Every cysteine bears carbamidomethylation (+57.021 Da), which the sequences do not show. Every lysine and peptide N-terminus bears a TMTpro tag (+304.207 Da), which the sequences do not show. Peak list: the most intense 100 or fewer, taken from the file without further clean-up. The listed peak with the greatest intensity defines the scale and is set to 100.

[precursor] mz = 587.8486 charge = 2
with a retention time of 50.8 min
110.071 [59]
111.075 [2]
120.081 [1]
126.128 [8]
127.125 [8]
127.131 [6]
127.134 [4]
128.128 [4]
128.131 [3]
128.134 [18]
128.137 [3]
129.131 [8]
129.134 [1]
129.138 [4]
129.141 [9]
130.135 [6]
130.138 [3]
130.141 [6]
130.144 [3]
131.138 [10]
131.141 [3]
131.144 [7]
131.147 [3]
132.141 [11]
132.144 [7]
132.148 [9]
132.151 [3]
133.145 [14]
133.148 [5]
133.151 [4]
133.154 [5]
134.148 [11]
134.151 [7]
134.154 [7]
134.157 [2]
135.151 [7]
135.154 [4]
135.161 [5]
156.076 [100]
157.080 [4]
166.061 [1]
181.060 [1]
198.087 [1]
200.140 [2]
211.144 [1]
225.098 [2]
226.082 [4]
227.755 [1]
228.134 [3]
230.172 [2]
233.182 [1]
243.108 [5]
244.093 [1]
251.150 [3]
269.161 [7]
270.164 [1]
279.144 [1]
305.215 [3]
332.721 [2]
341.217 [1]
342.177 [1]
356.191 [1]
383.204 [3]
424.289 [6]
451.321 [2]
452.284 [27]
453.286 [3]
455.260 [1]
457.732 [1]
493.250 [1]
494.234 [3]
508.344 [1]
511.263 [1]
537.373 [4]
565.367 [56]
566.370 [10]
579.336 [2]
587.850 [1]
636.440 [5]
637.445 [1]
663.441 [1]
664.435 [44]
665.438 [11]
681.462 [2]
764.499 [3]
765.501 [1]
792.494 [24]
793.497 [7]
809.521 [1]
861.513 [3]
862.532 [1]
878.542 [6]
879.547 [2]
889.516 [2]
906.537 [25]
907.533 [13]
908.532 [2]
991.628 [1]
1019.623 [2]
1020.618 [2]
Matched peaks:
- y1+, 156.076
- y2+, 269.161
- y3+, 383.204
- y4+, 511.263
- b1+, 452.284
- b2+, 565.367
- b3+, 664.435
- b4+, 792.494
- b5+, 906.537
- b6+, 1019.623
- y2-H2O+, 251.150
- y4-H2O+, 493.250
- y4-NH3+, 494.234
- b5-NH3+, 889.516
- a1+, 424.289
- a2+, 537.373
- a3+, 636.440
- a4+, 764.499
- a5+, 878.542
- a6+, 991.628
- p-NH3++, 579.336
- p++, 587.850
- int(VQ-CO), 200.140
- int(VQ), 228.134
- int(QN), 243.108
- int(LVQ), 341.217
- int(VQN), 342.177
- int(QNI), 356.191
- int(LVQN), 455.260
- imm. H, 110.071
- imm. F, 120.081
- whole tag, 305.215
- reporter, 126.128
- reporter, 127.125
- reporter, 127.131
- reporter, 127.134
- reporter, 128.128
- reporter, 128.131
- reporter, 128.134
- reporter, 128.137
- reporter, 129.131
- reporter, 129.134
- reporter, 129.138
- reporter, 129.141
- reporter, 130.135
- reporter, 130.138
- reporter, 130.141
- reporter, 130.144
- reporter, 131.138
- reporter, 131.141
- reporter, 131.144
- reporter, 131.147
- reporter, 132.141
- reporter, 132.144
- reporter, 132.148
- reporter, 132.151
- reporter, 133.145
- reporter, 133.148
- reporter, 133.151
- reporter, 133.154
- reporter, 134.148
- reporter, 134.151
- reporter, 134.154
- reporter, 134.157
- reporter, 135.151
- reporter, 135.154
- reporter, 135.161
- imm. H isotope, 111.075
- y1+ isotope, 157.080
- y2+ isotope, 270.164
- b1+ isotope, 453.286
- b2+ isotope, 566.370
- a3+ isotope, 637.445
- b3+ isotope, 665.438
- a4+ isotope, 765.501
- b4+ isotope, 793.497
- a5+ isotope, 879.547
- b5+ isotope, 907.533
- b5+ 2nd isotope, 908.532
- b6+ isotope, 1020.618
Hits:
1. FLVQNIH (near certain)
Modified residues: only the fixed ones | Error: -0.4 ppm | Explained intensity: 96% | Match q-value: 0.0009 | Measured neutral mass: 1173.683 Da

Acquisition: organism=Homo sapiens. Sample conditions: material: cells. Protein digestion was performed with trypsin. These are HCD spectra.